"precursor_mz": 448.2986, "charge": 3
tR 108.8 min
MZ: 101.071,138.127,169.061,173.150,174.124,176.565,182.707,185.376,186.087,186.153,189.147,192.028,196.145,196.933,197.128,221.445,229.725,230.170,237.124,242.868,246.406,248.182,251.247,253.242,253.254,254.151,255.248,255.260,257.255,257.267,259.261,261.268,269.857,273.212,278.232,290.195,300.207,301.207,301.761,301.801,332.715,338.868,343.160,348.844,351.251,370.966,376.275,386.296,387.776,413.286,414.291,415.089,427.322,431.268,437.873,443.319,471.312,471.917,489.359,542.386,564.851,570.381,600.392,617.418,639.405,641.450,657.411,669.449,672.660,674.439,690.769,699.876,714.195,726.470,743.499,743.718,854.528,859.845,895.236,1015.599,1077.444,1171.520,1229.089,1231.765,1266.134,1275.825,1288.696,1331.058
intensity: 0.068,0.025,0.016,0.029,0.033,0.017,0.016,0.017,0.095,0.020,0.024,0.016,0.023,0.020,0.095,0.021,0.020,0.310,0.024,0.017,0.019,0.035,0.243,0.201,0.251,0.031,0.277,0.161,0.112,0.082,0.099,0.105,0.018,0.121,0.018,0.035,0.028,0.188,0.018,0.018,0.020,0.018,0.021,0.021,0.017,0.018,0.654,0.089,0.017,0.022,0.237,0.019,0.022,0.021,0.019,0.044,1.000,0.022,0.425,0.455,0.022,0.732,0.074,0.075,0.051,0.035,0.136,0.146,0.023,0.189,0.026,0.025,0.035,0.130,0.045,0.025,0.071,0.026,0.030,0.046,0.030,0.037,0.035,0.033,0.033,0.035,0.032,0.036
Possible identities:
1. [+229.1629]-AIGVVGQIK[+229.1629] (0.99)
Mods: a TMT 6/10/11-plex tag on the N-terminus and a TMT 6/10/11-plex tag on K9
Molecular formula: C56[13C]8H113N13[15N]2O15
Calculated monoisotopic mass: 1341.8750 Da
Share of listed intensity explained: 63%
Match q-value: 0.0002
Taxon: Mytilus galloprovincialis
Order not shown by the fragments: none
Fragment matches:
101.071: imm. Q
186.087: internal GQ
230.170: intact tag
273.212: a1
301.207: b1
376.275: y1
386.296: a2
414.291: b2
443.319: a3
471.312: b3
489.359: y2
542.386: a4
570.381: b4
600.392: y3-17
617.418: y3
641.450: a5
657.411: y4-17
669.449: b5
674.439: y4
726.470: b6
854.528: b7

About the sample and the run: Species of origin: Mytilus galloprovincialis. Experimental condition: material: oocytes; multiplexed conditions: seawater control, DMSO 1.5 M, ethylene glycol 1.5 M, each cryoprotectant with flash freezing or monitored slow freezing; fraction: 7. The peptides result from digestion with trypsin. Data were collected on LTQ Orbitrap Elite.